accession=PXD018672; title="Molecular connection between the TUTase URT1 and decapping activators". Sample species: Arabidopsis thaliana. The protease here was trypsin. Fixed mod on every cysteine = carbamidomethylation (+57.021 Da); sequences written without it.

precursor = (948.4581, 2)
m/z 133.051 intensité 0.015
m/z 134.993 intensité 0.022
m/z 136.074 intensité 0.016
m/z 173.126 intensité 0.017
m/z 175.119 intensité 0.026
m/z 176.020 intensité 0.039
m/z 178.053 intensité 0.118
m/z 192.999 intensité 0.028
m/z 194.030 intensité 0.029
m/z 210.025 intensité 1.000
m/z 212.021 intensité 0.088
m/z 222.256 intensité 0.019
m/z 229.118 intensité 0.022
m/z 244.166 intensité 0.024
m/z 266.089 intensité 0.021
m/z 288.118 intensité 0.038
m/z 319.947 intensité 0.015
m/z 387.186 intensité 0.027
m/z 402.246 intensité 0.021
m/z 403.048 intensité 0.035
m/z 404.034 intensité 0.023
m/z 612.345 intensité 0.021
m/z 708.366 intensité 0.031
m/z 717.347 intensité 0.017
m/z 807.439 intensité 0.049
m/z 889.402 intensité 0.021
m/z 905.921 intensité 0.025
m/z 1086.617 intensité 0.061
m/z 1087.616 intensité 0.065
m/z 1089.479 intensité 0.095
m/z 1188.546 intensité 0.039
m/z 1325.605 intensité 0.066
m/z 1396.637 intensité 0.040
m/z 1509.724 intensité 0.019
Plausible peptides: {"TGEVIAHVAEGDAEDINR": "99%"}
Mass error: -0.2 ppm; Matched intensity: 22%
Explained peaks:
m/z 175.119: y(1)
m/z 288.118: b(3)
m/z 387.186: b(4)
m/z 402.246: y(3)
m/z 708.366: b(7)
m/z 717.347: y(6)
m/z 807.439: b(8)
m/z 889.402: y(8)
m/z 1089.479: y(10)
m/z 1188.546: y(11)
m/z 1325.605: y(12)
m/z 1396.637: y(13)
m/z 1509.724: y(14)